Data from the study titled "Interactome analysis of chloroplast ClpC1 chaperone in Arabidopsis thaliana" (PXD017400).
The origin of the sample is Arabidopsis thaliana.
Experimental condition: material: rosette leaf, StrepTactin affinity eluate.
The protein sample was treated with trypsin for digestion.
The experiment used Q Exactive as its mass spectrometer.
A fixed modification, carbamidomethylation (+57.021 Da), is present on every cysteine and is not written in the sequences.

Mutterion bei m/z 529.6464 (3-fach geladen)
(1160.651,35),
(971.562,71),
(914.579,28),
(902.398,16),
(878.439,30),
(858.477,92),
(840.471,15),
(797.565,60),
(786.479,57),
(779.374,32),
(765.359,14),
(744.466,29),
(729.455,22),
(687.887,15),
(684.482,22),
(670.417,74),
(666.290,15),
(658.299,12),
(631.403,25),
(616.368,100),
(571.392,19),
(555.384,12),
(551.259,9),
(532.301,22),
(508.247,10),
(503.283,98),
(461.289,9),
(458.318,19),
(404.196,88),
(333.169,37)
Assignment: KVITLDMGLLVAGT(+27.99)K
Reliability: 0.35
Neutral mass: 1585.917 Da
Assignments: y6 (616.368) | y5 (503.283) | b8 (858.477) | b6 (670.417) | b9 (971.562) | y8 (786.479) | y7 (729.455) | b8-H2O (840.471) | b5 (555.384)